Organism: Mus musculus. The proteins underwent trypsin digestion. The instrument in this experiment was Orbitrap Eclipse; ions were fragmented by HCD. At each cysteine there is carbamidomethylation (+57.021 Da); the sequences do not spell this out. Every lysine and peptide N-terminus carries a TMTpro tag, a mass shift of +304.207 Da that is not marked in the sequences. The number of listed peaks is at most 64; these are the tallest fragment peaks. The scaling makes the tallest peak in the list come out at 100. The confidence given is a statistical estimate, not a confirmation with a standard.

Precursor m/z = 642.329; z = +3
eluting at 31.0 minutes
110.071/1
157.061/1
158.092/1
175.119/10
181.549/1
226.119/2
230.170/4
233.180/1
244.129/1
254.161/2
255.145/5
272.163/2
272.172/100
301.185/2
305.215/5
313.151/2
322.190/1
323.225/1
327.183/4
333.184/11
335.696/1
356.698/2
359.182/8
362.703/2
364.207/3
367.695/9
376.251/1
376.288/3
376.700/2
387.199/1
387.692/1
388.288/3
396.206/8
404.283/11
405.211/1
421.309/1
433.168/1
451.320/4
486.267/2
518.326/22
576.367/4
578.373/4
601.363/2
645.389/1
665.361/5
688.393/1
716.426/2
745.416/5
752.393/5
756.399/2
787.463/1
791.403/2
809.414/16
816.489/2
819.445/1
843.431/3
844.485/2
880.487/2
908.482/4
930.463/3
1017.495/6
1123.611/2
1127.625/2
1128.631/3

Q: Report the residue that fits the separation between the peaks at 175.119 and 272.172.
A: The step is 97.053; proline (P) has residue mass 97.053 and matches it.

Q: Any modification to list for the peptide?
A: The answer is yes: oxidation on M3.

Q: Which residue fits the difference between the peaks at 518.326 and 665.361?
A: The residue mass of methionine (M) with oxidation is 147.035, which matches the gap of 147.035.

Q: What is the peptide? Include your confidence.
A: VNM(ox)SGVSSSNGVVDPR (0.99)

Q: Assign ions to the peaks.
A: y2 = 272.172, b2 = 518.326, b5 = 809.414, b1 = 404.283, y1 = 175.119, y10 = 1017.495, y2-NH3 = 255.145, b3 = 665.361, tag ion = 305.215, b5-CH4SO = 745.416, b4 = 752.393, b6 = 908.482, y8 = 843.431, a1 = 376.288, y9 = 930.463, y7 = 756.399, b3-CH4SO = 601.363, a6 = 880.487, internal-SGV-H2O = 226.119, b6-CH4SO = 844.485, b5-H2O = 791.403, y4 = 486.267, y2-H2O = 254.161, internal-SGV = 244.129, b4-CH4SO = 688.393, y3 = 387.199, y1-NH3 = 158.092

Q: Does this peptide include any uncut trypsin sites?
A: None.